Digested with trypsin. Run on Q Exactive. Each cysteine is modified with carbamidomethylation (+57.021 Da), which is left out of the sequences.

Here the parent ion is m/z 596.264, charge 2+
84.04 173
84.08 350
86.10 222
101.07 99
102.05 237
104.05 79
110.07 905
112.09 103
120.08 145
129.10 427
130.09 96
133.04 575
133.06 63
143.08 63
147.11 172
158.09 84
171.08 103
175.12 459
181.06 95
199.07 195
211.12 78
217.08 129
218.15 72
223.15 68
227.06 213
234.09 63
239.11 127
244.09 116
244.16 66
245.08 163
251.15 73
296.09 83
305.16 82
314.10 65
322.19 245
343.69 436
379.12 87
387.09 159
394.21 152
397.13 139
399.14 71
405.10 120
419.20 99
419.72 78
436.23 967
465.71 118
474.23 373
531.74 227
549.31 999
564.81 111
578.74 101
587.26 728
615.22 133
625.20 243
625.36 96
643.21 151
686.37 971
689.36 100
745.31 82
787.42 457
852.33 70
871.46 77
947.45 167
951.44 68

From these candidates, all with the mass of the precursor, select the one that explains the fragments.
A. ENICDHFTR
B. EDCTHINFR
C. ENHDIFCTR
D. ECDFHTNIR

The peptide is EDCTHINFR (B).

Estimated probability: 99%
Annotation: imm E-H2O 84.04 | imm L/I 86.10 | a1 102.05 | imm H 110.07 | imm R-NH3 112.09 | imm F 120.08 | imm C(cam) 133.04 | y1-NH3 158.09 | y1 175.12 | TH-CO internal 211.12 | a2 217.08 | HI-CO internal 223.15 | b2-H2O 227.06 | TH internal 239.11 | b2 245.08 | HI internal 251.15 | y2-NH3 305.16 | y2 322.19 | y5++ 343.69 | b3-H2O 387.09 | y6++ 394.21 | CTH internal 399.14 | b3 405.10 | y3-NH3 419.20 | y3 436.23 | y7-NH3++ 465.71 | y7++ 474.23 | y8++ 531.74 | y4 549.31 | parent-H2O++ 587.26 | a5 615.22 | b5-H2O 625.20 | b5 643.21 | y5 686.37 | y6 787.42 | b7-H2O 852.33 | y7 947.45